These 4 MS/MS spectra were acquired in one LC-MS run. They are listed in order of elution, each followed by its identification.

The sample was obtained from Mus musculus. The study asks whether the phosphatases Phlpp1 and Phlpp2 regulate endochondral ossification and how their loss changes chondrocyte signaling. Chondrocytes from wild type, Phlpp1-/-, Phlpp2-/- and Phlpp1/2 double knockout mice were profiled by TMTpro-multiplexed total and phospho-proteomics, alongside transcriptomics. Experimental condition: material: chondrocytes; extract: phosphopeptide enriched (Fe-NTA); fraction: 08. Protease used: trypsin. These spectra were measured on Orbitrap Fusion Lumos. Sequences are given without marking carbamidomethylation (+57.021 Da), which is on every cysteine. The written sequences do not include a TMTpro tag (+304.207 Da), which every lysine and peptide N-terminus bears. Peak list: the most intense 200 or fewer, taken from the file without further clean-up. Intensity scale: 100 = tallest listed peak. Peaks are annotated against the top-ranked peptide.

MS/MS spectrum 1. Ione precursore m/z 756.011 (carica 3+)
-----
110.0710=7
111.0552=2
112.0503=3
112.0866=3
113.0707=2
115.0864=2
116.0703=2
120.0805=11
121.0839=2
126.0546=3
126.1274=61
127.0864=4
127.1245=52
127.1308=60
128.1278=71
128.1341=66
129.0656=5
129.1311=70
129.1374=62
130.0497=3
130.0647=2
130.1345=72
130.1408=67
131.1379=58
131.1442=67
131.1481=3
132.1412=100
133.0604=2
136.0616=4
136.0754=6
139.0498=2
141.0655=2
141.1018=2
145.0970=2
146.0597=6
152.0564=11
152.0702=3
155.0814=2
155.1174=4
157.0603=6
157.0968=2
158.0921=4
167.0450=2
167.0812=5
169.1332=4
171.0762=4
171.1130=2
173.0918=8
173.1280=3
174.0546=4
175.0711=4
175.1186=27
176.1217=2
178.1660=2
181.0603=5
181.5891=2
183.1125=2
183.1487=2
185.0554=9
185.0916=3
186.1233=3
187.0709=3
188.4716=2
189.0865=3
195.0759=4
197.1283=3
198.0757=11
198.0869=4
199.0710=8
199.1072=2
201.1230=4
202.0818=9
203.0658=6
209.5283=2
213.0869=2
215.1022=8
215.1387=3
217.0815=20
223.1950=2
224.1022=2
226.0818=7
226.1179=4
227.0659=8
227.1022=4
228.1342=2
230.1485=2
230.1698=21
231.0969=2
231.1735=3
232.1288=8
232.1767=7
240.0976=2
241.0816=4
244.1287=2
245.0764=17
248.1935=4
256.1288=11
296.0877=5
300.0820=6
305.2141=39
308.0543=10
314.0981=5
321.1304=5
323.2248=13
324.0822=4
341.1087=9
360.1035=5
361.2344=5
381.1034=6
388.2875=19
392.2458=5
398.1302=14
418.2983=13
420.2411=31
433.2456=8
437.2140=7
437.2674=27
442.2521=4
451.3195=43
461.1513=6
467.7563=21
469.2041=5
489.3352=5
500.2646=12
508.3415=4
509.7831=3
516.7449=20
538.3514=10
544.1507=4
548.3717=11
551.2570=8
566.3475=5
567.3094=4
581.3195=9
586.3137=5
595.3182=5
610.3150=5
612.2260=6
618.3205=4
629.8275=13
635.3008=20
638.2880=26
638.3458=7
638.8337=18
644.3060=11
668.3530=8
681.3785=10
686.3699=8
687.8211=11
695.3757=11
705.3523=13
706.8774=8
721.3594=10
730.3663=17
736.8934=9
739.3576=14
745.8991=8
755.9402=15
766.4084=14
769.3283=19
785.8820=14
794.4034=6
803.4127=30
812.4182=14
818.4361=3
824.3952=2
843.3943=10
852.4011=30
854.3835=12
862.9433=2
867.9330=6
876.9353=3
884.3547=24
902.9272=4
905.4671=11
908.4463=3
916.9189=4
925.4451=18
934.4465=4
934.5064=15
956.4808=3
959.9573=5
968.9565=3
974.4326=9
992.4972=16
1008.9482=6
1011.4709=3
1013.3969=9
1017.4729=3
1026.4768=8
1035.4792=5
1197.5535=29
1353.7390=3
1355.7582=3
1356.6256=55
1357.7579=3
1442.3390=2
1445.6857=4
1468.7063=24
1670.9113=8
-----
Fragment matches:
- 232.1288: y2+ +NV
- 420.2411: b1+ +D
- 567.3094: b2+ +F
- 638.3458: b3+ +A
- 433.2456: b5++ +AR
- 516.7449: b6++ +S(+79.97)
- 644.3060: b9++ +PSA
- 687.8211: b10++ +S
- 852.4011: b13++ +ITD
- 916.9189: b14++ +E
- 974.4326: b15++ +D
- 215.1022: y2-NH3+
- 934.5064: b6-H3PO4+
- 467.7563: b6-H3PO4++
- 595.3182: b9-H3PO4++
- 635.3008: b9-H2O++
- 1356.6256: b10-H2O+
- 638.8337: b10-H3PO4++
- 695.3757: b11-H3PO4++
- 745.8991: b12-H3PO4++
- 785.8820: b12-H2O++
- 803.4127: b13-H3PO4++
- 843.3943: b13-H2O++
- 867.9330: b14-H3PO4++
- 925.4451: b15-H3PO4++
- 968.9565: b16-H3PO4++
- 1008.9482: b16-H2O++
- 392.2458: a1+
- 256.1288: PSA internal
- 360.1035: DED internal
- 461.1513: TDED internal
- 112.0866: imm. R-NH3
- 120.0805: imm. F
- 305.2141: cleaved tag
- 126.1274: reporter
- 127.1245: reporter
- 127.1308: reporter
- 128.1278: reporter
- 128.1341: reporter
- 129.1311: reporter
- 129.1374: reporter
- 130.1345: reporter
- 130.1408: reporter
- 131.1379: reporter
- 131.1442: reporter
- 131.1481: reporter
- 132.1412: reporter
- 121.0839: imm. F isotope
Ranked matches:
  DFAARS(+79.97)PSASITDEDSNV (99%)
Chemical formula: C85[13C]7H146N23[15N]2O39P; Species: Mus musculus; Neutral mass: 2265.011 Da

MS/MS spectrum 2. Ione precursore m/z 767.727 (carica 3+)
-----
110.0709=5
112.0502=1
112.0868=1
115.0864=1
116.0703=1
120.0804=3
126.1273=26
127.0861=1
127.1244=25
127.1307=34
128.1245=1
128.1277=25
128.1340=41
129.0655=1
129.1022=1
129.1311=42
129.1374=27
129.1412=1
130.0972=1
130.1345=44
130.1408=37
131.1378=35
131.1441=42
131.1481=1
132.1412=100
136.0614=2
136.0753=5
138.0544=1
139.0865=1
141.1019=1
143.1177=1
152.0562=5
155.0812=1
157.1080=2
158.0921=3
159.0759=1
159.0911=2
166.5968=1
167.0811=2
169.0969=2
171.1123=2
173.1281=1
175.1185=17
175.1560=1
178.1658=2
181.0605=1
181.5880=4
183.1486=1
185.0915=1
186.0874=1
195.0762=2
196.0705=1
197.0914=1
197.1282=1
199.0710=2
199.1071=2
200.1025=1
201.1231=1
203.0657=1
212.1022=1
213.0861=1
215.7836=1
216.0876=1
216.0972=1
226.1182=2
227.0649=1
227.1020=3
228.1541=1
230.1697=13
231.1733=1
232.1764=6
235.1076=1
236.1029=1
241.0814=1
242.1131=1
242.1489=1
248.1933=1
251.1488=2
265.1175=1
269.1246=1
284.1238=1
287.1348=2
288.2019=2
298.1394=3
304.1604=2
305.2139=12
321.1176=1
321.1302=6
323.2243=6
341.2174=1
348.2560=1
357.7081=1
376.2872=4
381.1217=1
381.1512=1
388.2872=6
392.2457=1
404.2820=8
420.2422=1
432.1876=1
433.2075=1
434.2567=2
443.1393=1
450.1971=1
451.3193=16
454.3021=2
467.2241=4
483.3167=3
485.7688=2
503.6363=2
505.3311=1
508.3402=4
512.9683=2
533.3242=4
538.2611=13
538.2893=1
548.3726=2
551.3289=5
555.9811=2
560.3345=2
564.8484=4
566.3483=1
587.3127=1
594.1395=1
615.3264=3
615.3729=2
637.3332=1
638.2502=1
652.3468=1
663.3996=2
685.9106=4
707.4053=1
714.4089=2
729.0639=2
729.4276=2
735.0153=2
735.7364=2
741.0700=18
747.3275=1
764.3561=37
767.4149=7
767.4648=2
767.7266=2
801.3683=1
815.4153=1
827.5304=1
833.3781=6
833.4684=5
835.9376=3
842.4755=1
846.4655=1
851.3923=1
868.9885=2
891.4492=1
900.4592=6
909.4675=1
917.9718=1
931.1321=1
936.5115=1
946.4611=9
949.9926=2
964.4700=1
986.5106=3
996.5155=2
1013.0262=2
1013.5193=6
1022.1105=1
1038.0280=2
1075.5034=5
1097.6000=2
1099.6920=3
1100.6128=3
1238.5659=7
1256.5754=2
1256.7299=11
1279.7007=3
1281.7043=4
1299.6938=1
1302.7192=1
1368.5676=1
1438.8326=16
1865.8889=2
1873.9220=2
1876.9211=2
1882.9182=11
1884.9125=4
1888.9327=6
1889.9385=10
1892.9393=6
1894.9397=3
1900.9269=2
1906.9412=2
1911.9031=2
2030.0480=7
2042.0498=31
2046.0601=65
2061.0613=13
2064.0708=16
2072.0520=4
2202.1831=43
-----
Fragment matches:
- 175.1185: y1+ +R
- 304.1604: y2+ +E
- 467.2241: y3+ +Y
- 538.2611: y4+ +A
- 764.3561: y6+ +PE
- 404.2820: b1+ +V
- 533.3242: b2+ +E
- 483.3167: b3++ +K
- 564.8484: b4++ +Y
- 685.9106: b6++ +EI
- 917.9718: b10++
- 157.1080: y1-H2O+
- 158.0921: y1-NH3+
- 287.1348: y2-NH3+
- 450.1971: y3-NH3+
- 747.3275: y6-NH3+
- 833.3781: y7-H3PO4+
- 946.4611: y8-H3PO4+
- 1075.5034: y9-H3PO4+
- 1238.5659: y10-H3PO4+
- 835.9376: y11-H3PO4++
- 900.4592: y12-H3PO4++
- 833.4684: b9-H3PO4++
- 868.9885: b10-H3PO4++
- 909.4675: b10-NH3++
- 376.2872: a1+
- 505.3311: a2+
- 767.7266: parent+++
- 298.1394: PEA internal
- 112.0868: imm. R-NH3
- 136.0753: imm. Y
- 305.2139: cleaved tag
- 126.1273: reporter
- 127.1244: reporter
- 127.1307: reporter
- 128.1245: reporter
- 128.1277: reporter
- 128.1340: reporter
- 129.1311: reporter
- 129.1374: reporter
- 129.1412: reporter
- 130.1345: reporter
- 130.1408: reporter
- 131.1378: reporter
- 131.1441: reporter
- 131.1481: reporter
- 132.1412: reporter
Ranked matches:
  VEKYEIS(+79.97)PEAYER (99%)
Chemical formula: C88[13C]14H160N19[15N]4O34P; Species: Mus musculus; Neutral mass: 2300.159 Da

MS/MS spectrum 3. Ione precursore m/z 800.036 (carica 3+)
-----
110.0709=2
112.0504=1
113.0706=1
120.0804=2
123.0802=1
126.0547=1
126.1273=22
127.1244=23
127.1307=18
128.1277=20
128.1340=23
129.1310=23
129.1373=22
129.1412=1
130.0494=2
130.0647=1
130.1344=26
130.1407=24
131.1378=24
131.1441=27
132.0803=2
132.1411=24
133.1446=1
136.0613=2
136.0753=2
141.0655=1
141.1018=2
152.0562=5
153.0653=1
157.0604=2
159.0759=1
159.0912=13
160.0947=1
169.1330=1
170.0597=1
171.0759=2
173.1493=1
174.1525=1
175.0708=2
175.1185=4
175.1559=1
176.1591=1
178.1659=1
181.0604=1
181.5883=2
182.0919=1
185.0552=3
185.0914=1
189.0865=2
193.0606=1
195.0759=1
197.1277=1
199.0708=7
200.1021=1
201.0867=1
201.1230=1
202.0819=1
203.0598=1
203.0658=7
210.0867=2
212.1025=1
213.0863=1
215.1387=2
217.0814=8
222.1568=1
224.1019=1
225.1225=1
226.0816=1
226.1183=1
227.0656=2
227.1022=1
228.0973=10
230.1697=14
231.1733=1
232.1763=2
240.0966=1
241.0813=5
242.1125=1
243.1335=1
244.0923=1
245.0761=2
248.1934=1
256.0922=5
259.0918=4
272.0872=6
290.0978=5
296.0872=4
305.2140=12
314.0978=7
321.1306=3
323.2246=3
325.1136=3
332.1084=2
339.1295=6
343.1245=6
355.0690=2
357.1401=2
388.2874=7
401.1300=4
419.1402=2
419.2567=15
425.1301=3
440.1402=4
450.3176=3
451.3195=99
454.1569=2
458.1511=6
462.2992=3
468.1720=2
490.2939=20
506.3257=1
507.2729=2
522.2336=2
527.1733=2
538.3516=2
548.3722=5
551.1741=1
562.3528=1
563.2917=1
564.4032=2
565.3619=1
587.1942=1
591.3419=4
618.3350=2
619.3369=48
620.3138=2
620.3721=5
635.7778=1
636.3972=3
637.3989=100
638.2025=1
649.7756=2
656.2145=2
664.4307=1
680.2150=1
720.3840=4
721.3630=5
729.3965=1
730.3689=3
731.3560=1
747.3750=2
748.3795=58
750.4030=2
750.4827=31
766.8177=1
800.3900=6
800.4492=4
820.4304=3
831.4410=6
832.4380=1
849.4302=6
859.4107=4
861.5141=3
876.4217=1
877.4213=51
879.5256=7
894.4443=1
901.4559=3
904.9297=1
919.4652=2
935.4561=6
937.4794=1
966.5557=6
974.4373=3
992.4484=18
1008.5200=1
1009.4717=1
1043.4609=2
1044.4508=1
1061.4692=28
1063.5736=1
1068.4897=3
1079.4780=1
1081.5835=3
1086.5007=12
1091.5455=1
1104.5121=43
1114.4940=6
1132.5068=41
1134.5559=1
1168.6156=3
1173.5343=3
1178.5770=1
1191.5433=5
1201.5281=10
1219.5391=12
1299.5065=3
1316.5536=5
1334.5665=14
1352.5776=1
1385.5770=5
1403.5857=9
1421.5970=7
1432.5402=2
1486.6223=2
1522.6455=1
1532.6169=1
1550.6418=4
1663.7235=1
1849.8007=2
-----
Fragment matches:
- 451.3195: y1+ +K
- 637.3989: y2+ +W
- 750.4827: y3+ +L
- 879.5256: y4+ +E
- 966.5557: y5+ +S
- 1081.5835: y6+ +D
- 1168.6156: y7+ +S
- 419.2567: b1+ +N
- 490.2939: b2+ +A
- 619.3369: b3+ +E
- 748.3795: b4+ +E
- 877.4213: b5+ +E
- 992.4484: b6+ +D
- 1432.5402: b10+
- 620.3721: y2-NH3+
- 861.5141: y4-H2O+
- 1063.5736: y6-H2O+
- 730.3689: b4-H2O+
- 731.3560: b4-NH3+
- 859.4107: b5-H2O+
- 974.4373: b6-H2O+
- 1061.4692: b7-H3PO4+
- 1132.5068: b8-H3PO4+
- 1219.5391: b9-H3PO4+
- 1299.5065: b9-H2O+
- 1334.5665: b10-H3PO4+
- 1421.5970: b11-H3PO4+
- 1550.6418: b12-H3PO4+
- 1663.7235: b13-H3PO4+
- 1849.8007: b14-H3PO4+
- 462.2992: a2+
- 591.3419: a3+
- 720.3840: a4+
- 849.4302: a5+
- 141.0655: AS-H2O internal
- 159.0759: AS internal
- 175.0708: SD-CO internal
- 185.0552: SD-H2O internal
- 189.0865: SE-CO internal
- 199.0708: SE-H2O internal
- 201.0867: AE internal
- 203.0658: SD internal
- 215.1387: EL-CO internal
- 217.0814: SE internal
- 225.1225: EL-H2O internal
- 227.0656: ED-H2O internal
- 241.0813: EE-H2O internal
- 243.1335: EL internal
- 245.0761: ED internal
- 259.0918: EE internal
- 272.0872: SDS-H2O internal
- 290.0978: SDS internal
- 314.0978: DSE-H2O internal
- 332.1084: DSE internal
- 419.1402: SDSE internal
- 159.0912: imm. W
- 305.2140: cleaved tag
- 126.1273: reporter
- 127.1244: reporter
- 127.1307: reporter
- 128.1277: reporter
- 128.1340: reporter
- 129.1310: reporter
- 129.1373: reporter
- 129.1412: reporter
- 130.1344: reporter
- 130.1407: reporter
- 131.1378: reporter
- 131.1441: reporter
- 132.1411: reporter
- 133.1446: reporter
- 160.0947: imm. W isotope
Ranked matches:
  NAEEEDS(+79.97)ASDSELWK (99%)
Chemical formula: C86[13C]14H155N20[15N]4O41P; Species: Mus musculus; Neutral mass: 2397.086 Da

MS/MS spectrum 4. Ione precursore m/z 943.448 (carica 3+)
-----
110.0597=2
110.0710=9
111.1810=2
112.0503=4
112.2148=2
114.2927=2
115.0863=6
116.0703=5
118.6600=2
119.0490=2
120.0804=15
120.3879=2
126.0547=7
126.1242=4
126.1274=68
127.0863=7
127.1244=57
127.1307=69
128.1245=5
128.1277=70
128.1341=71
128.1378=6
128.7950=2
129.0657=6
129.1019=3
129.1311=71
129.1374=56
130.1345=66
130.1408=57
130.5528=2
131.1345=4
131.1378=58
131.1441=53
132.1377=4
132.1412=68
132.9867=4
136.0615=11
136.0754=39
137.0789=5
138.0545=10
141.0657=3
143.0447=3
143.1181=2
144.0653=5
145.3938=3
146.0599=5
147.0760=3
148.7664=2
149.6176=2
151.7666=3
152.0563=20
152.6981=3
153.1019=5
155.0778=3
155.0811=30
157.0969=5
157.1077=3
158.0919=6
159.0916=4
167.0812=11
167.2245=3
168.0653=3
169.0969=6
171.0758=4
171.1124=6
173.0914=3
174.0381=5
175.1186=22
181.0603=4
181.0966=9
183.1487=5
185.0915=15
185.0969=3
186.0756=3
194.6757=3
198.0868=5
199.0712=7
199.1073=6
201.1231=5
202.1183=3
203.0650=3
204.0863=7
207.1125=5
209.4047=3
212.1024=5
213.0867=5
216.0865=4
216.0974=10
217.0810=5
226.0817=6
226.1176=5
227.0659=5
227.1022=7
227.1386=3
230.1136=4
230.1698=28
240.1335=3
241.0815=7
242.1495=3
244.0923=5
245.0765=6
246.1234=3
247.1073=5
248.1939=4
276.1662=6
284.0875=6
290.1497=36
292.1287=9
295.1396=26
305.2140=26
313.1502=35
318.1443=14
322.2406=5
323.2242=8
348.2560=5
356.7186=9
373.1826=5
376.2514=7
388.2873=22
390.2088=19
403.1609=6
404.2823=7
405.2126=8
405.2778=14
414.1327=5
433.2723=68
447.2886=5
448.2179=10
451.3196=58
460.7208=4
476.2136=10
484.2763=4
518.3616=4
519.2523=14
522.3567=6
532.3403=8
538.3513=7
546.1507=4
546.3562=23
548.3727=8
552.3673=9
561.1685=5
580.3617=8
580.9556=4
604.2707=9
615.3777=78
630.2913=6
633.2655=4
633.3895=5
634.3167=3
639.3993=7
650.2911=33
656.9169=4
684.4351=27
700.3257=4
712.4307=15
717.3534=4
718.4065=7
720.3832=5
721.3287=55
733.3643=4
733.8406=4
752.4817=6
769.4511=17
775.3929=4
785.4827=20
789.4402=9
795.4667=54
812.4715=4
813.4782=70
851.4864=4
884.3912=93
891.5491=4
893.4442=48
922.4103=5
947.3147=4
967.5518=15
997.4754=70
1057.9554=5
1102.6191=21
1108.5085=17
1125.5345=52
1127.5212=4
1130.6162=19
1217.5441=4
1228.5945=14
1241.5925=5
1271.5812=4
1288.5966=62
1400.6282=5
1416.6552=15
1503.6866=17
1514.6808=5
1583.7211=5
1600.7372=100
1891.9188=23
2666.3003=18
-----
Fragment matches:
- 175.1186: y1+ +R
- 276.1662: y2+ +T
- 390.2088: y3+ +N
- 519.2523: y4+ +E
- 650.2911: y5+ +M
- 721.3287: y6+ +A
- 884.3912: y7+ +Y
- 997.4754: y8+ +L
- 1125.5345: y9+ +Q
- 1288.5966: y10+ +Y
- 1416.6552: y11+ +Q
- 1503.6866: y12+ +S
- 1600.7372: y13+ +P
- 433.2723: b1+ +Q
- 546.3562: b2+ +L
- 1228.5945: b8+
- 157.1077: y1-H2O+
- 158.0919: y1-NH3+
- 373.1826: y3-NH3+
- 633.2655: y5-NH3+
- 1108.5085: y9-NH3+
- 1271.5812: y10-NH3+
- 1583.7211: y13-NH3+
- 615.3777: b3-H3PO4+
- 712.4307: b4-H3PO4+
- 813.4782: b5-H3PO4+
- 893.4442: b5-H2O+
- 967.5518: b7-H3PO4+
- 1130.6162: b8-H3PO4+
- 405.2778: a1+
- 518.3616: a2+
- 127.0863: PG-CO internal
- 155.0811: PG internal
- 157.0969: PS-CO internal
- 167.0812: PS-H2O internal
- 171.1124: PT-CO internal
- 181.0966: PT-H2O internal
- 185.0915: PS internal
- 198.0868: SQ-H2O internal
- 199.1073: PT internal
- 216.0974: SQ internal
- 226.0817: EN-H2O internal
- 242.1495: QL internal
- 244.0923: EN internal
- 292.1287: QY internal
- 295.1396: PSQ-H2O internal
- 313.1502: PSQ internal
- 318.1443: PGY internal
- 405.2126: YQL internal
- 476.2136: YPSQ internal
- 604.2707: PSQYQ internal
- 630.2913: PGYPSQ internal
- 717.3534: PSQYQL internal
- 136.0754: imm. Y
- 305.2140: cleaved tag
- 126.1242: reporter
- 126.1274: reporter
- 127.1244: reporter
- 127.1307: reporter
- 128.1245: reporter
- 128.1277: reporter
- 128.1341: reporter
- 128.1378: reporter
- 129.1311: reporter
- 129.1374: reporter
- 130.1345: reporter
- 130.1408: reporter
- 131.1345: reporter
- 131.1378: reporter
- 131.1441: reporter
- 132.1377: reporter
- 132.1412: reporter
- 137.0789: imm. Y isotope
Ranked matches:
  QLS(+79.97)PTPGYPSQYQLYAMENTR (95%)
Chemical formula: C116[13C]7H188N29[15N]2O41PS; Species: Mus musculus; Neutral mass: 2827.322 Da